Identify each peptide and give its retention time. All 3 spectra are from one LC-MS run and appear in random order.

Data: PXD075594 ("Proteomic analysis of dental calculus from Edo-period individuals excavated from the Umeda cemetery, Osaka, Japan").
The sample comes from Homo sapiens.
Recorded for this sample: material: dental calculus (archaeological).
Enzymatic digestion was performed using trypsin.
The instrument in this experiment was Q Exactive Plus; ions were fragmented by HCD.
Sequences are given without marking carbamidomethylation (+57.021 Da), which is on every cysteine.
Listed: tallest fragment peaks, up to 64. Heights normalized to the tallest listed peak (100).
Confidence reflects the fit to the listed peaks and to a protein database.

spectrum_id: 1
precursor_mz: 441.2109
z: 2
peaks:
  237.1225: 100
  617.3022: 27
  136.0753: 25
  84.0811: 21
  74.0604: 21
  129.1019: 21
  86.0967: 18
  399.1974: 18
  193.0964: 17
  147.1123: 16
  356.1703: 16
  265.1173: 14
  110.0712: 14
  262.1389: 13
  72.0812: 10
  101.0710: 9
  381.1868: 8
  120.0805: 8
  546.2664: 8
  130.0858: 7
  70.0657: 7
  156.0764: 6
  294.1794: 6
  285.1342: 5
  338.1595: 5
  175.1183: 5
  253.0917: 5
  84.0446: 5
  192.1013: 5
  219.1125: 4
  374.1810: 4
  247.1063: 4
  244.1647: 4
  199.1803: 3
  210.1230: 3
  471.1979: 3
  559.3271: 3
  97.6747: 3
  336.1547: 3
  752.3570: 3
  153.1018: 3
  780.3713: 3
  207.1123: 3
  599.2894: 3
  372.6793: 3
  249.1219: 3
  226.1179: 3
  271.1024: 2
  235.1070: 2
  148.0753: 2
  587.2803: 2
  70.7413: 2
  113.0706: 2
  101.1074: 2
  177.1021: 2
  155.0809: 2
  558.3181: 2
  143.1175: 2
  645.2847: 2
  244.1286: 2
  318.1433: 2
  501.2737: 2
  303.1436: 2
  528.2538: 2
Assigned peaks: 237.1225 (a2); 617.3022 (y5); 136.0753 (imm(Y)); 84.0811 (imm(K-NH3)); 74.0604 (a1); 129.1019 (y1-H2O); 399.1974 (y3); 147.1123 (y1); 356.1703 (int. AFH); 265.1173 (b2); 110.0712 (imm(H)); 262.1389 (y2); 381.1868 (y3-H2O); 120.0805 (imm(F)); 546.2664 (y4); 130.0858 (y1-NH3); 285.1342 (int. FH); 253.0917 (int. HN[Deamidated]); 219.1125 (int. AF); 247.1063 (b2-H2O); 471.1979 (int. AFHN[Deamidated]); 336.1547 (b3); 780.3713 (y6); 207.1123 (int. YA-CO); 235.1070 (int. YA); 101.1074 (imm(K)); 244.1286 (y2-H2O); 318.1433 (b3-H2O); 528.2538 (y4-H2O)
Hits:
#1 TYAFHN[Deamidated]K, 0.99
Recorded at 18.2 min

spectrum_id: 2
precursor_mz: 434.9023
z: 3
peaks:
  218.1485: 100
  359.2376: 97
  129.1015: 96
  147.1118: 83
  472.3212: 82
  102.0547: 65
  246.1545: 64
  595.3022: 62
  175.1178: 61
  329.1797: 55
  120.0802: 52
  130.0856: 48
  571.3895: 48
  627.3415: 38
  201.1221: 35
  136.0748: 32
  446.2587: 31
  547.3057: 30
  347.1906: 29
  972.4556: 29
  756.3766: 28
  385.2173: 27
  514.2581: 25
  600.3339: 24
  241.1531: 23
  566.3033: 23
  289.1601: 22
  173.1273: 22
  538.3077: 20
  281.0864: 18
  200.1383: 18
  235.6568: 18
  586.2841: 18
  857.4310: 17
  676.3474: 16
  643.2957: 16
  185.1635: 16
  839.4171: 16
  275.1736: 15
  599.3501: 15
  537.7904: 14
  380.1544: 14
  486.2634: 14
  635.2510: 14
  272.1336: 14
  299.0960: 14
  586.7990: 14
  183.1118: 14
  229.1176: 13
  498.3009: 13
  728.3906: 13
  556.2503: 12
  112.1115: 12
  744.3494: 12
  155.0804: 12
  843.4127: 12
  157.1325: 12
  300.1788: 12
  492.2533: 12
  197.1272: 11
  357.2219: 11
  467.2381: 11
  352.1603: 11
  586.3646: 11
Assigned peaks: 218.1485 (y2); 129.1015 (y1-H2O); 147.1118 (y1); 102.0547 (imm(E)); 595.3022 (y10++); 329.1797 (y3-H2O); 130.0856 (y1-NH3); 627.3415 (b5); 201.1221 (a2); 446.2587 (y4); 547.3057 (y5); 347.1906 (y3); 385.2173 (b3); 514.2581 (int. DRLE); 200.1383 (y2-H2O); 857.4310 (b7); 676.3474 (y6); 839.4171 (b7-H2O); 599.3501 (a5); 537.7904 (y9++); 229.1176 (b2); 498.3009 (b4); 357.2219 (a3)
Hits:
#1 LDRLEETVQ[Deamidated]AK, 0.99
Recorded at 42.0 min

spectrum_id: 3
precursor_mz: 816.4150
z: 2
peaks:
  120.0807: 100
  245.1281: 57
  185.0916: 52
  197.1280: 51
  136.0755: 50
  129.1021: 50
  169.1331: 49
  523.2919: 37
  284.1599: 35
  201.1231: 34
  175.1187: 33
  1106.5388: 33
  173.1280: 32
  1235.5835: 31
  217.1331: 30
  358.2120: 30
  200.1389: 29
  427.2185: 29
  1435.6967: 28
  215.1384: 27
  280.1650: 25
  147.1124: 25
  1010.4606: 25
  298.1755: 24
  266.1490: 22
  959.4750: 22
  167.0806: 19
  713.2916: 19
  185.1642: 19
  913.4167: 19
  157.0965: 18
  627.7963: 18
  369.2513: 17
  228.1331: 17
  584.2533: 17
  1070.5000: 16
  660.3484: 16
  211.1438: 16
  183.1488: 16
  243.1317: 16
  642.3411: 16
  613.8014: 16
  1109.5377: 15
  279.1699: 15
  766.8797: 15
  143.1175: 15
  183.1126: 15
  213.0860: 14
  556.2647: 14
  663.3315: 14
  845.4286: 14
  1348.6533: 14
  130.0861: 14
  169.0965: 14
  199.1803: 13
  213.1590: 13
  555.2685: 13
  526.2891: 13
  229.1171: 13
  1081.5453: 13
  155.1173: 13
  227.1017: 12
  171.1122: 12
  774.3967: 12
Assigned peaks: 120.0807 (imm(F)); 197.1280 (b2); 169.1331 (a2); 523.2919 (y4); 284.1599 (b3); 1106.5388 (y9); 1235.5835 (y10); 358.2120 (int. PFL); 427.2185 (int. PSIE); 1435.6967 (y12); 280.1650 (int. PSI-H2O); 298.1755 (int. PSI); 266.1490 (b3-H2O); 959.4750 (y8); 660.3484 (y5); 1109.5377 (b10); 279.1699 (y2); 766.8797 (y13++); 845.4286 (y7); 555.2685 (b10++); 526.2891 (b5); 1081.5453 (a10); 774.3967 (y6)
Hits:
#1 VPSIEFNANHPFLF, 0.99
Recorded at 118.7 min